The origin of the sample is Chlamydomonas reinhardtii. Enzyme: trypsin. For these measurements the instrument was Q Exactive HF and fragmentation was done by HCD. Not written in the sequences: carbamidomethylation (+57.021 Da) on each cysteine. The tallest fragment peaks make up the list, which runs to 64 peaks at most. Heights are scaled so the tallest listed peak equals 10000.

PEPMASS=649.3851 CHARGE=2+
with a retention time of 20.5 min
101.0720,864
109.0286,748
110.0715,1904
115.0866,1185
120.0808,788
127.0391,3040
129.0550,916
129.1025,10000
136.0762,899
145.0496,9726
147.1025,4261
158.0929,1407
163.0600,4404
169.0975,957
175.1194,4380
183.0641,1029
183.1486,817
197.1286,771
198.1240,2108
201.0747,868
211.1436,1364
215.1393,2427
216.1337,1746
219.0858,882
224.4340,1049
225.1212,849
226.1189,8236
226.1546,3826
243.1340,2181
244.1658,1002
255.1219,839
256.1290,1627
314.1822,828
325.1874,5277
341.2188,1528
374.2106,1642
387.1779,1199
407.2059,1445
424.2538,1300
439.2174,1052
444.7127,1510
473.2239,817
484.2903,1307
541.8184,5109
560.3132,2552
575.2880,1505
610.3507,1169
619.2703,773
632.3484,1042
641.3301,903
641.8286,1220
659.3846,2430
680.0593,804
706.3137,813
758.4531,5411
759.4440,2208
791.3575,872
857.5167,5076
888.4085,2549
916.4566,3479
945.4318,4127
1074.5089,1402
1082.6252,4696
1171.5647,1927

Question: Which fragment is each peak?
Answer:
758.45 → y(7)
325.19 → internal PQV
541.82 → y(10)++
857.52 → y(8)
1082.63 → y(10)
175.12 → y(1)
560.31 → y(5)
659.38 → y(6)
198.12 → b(2)-H2O
216.13 → b(2)
374.21 → y(3)
158.09 → y(1)-NH3
484.29 → y(9)-H2O++
424.25 → internal PQVV
610.35 → internal PQVVVS
101.07 → Q immonium

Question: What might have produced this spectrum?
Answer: SKPQVVVSVAQR, probability 99%